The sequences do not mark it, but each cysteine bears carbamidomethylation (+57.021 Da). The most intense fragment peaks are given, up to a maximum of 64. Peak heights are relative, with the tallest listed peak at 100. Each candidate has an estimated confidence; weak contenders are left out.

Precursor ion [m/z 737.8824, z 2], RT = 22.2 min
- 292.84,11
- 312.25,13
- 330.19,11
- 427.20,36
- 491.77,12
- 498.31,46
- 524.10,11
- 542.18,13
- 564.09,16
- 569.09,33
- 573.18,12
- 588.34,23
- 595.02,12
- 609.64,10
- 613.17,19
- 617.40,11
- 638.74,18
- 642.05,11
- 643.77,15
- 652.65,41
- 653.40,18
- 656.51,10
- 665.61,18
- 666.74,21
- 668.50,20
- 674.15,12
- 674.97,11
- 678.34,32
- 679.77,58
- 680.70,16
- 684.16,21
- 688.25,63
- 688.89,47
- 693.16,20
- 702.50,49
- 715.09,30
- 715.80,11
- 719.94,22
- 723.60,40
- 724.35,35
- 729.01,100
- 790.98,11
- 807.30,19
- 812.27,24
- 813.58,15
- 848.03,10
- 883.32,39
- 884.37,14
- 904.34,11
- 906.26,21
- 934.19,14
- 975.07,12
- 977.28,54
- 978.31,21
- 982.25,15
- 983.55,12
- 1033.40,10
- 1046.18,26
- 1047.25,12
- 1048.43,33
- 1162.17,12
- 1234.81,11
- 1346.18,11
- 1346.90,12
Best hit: DLGPDGEKVAKAM(ox)K
Posterior probability: 95%
PTMs: oxidation on M13
Precursor mass error: +0.4 ppm
Residues the ladder does not order: D1-D5, G6-E7, K11-K14
Ions assigned:
498.31	b5
564.09	y5
684.16	b7
729.01	precursor-H2O++
812.27	b8
977.28	y9
978.31	y9 13C
982.25	b10

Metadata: The digestion used trypsin. Run on LTQ Orbitrap, fragmented with CID. Fragment tolerance: 0.5 m/z.